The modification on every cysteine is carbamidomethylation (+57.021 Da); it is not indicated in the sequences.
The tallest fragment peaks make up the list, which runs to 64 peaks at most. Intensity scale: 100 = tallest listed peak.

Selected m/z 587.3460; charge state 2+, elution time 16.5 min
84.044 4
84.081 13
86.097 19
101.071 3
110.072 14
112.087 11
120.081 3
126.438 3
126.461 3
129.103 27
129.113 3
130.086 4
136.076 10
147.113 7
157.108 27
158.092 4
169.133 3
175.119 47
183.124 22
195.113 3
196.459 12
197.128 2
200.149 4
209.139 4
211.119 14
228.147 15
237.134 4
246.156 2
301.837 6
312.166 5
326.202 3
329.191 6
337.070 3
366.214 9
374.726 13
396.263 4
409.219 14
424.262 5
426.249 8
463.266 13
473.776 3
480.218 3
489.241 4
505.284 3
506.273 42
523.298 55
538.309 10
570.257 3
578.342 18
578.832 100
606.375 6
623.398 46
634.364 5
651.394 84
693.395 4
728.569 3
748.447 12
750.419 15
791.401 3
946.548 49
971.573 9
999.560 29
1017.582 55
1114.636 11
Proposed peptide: RAPVGGIPPPGR
Reliability: 99%
Chemical formula: C52H88N18O13; Matched intensity: 81%; Cleavages seen: 9 of 11; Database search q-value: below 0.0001; Source protein: EDE1 protein (SMACR_08160, A0A8S8ZCT8); Species: Sordaria macrospora; Neutral mass: 1172.677 Da; Order not shown by the fragments: P3-V4, P10-G11
Marked peaks: imm(L/I) at 86.097, imm(R-17) at 112.087, a1 at 129.113, y1-18 at 157.108, y1-17 at 158.092, internal PV-28 at 169.133, y1 at 175.119, internal PP at 195.113, internal PV at 197.128, a2 at 200.149, b2-17 at 211.119, b2 at 228.147, y3-17 at 312.166, b7^2 at 326.202, y3 at 329.191, b8-17^2 at 366.214, b8^2 at 374.726, y4-17 at 409.219, b4 at 424.262, y4 at 426.249, b10-17^2 at 463.266, y10^2 at 473.776, y5-17 at 506.273, y5 at 523.298, b6 at 538.309, parent-18^2 at 578.342, parent-17^2 at 578.832, a7 at 623.398, b7-17 at 634.364, b7 at 651.394, y7 at 693.395, b8 at 748.447, y8 at 750.419, y10 at 946.548, a11 at 971.573, b11 at 999.560, y11 at 1017.582

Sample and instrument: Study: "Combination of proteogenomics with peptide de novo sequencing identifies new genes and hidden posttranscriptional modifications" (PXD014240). Source species: Sordaria macrospora. Conditions of this sample: strain: R19027 (wild type); genotype: wild type; genome: PRJNA391581; material: mycelium; time: 7 days; medium: BMM liquid medium; method: trypsin digestion, pH 8. The digesting enzyme was trypsin.